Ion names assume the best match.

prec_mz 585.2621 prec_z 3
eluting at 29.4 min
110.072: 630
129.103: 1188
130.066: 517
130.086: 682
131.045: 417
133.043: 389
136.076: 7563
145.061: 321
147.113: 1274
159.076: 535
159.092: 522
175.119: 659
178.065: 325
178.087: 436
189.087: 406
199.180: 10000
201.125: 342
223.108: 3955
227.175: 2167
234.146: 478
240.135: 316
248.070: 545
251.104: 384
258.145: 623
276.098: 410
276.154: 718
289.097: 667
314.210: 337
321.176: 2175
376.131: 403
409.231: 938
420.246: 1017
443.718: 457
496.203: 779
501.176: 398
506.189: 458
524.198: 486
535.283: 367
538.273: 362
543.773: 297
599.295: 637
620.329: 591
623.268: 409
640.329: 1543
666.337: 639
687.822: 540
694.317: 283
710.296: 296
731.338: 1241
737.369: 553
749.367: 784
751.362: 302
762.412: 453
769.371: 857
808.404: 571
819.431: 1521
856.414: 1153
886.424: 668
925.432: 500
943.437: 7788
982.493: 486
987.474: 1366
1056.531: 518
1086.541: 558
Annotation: immonium H at 110.07 | immonium C(cam) at 133.04 | b2 at 159.08 | immonium W at 159.09 | y1 at 175.12 | y3 at 409.23 | y4 at 538.27 | y5 at 666.34 | y6 at 737.37 | y7 at 808.40
Interpretation: TGTPC[Carbamidomethyl]QDWAAQEPHR - 90%
Modifications: carbamidomethylation on C5
Monoisotopic mass: 1752.7638 Da
Bonds covered: 7 of 14
Protein match: Plasminogen (PLG, P00747)
Protein positions: 498-512
Precursor neutral mass: 1752.764 Da

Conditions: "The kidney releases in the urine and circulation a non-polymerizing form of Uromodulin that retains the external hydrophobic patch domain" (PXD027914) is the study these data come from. The sample analysed here came from Homo sapiens. Sample conditions: material: urine; method: Orbitrap Exploris 480, FAIMS 3 compensation voltages, 180 min gradient. Proteolysis was carried out with trypsin. Fragment ions were generated by HCD.